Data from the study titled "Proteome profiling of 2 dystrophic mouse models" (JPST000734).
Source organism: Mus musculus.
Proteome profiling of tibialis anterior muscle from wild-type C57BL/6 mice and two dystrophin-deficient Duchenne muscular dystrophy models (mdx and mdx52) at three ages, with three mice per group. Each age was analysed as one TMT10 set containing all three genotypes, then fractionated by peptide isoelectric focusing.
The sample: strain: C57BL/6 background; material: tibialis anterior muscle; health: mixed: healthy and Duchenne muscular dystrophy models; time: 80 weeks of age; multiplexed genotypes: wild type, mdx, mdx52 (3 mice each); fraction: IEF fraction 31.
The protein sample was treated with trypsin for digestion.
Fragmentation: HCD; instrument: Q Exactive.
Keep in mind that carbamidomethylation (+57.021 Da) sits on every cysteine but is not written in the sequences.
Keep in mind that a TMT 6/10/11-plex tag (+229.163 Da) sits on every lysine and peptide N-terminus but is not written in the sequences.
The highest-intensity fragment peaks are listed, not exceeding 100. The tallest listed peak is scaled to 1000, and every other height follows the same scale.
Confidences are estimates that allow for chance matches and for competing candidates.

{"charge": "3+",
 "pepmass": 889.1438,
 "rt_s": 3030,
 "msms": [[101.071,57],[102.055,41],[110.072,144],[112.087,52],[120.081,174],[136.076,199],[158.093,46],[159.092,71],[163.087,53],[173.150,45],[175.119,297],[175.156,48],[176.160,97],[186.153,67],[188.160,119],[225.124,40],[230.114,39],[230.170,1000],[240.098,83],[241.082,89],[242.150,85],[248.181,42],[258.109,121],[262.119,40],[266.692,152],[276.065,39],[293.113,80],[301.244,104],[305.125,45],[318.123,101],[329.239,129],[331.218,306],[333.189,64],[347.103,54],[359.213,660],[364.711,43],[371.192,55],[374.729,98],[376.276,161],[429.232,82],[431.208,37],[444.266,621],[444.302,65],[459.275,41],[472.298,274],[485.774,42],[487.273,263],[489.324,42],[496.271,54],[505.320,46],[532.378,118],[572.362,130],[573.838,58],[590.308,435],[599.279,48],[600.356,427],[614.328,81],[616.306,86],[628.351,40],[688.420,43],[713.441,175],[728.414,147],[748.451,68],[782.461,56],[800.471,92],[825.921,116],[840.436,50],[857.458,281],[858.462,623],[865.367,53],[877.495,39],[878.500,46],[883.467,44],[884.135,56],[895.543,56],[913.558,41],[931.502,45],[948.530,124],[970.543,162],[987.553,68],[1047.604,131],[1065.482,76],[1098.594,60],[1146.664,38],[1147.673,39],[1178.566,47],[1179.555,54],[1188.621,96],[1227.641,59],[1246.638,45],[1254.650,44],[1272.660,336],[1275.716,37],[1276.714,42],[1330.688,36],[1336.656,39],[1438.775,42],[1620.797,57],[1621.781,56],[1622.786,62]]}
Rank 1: ELQQELQEYEVVAESEKR (confident)
Modified residues: only the fixed ones; Calculated mass: 2664.4012 Da; Mass error: +3.1 ppm; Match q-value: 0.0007; From protein: Synapse-associated protein 1 (Syap1, Q9D5V6); Species: Mus musculus; Residues whose order the peaks leave open: S15-E16
Assigned peaks: 175.119 y1+, 532.378 y2+, 266.692 y2++, 748.451 y4+, 374.729 y4++, 877.495 y5+, 948.530 y6+, 1047.604 y7+, 1146.664 y8+, 573.838 y8++, 1275.716 y9+, 1438.775 y10+, 359.213 b1+, 472.298 b2+, 600.356 b3+, 728.414 b4+, 857.458 b5+, 970.543 b6+, 1098.594 b7+, 1227.641 b8+, 158.093 y1-NH3+, 931.502 y6-NH3+, 840.436 b5-NH3+, 444.302 a2+, 572.362 a3+, 883.467 parent-NH3+++, 371.192 internal QEL, 101.071 imm Q, 102.055 imm E, 112.087 imm R-NH3, 136.076 imm Y, 230.170 intact tag, 1147.673 y8+ iso1, 1276.714 y9+ iso1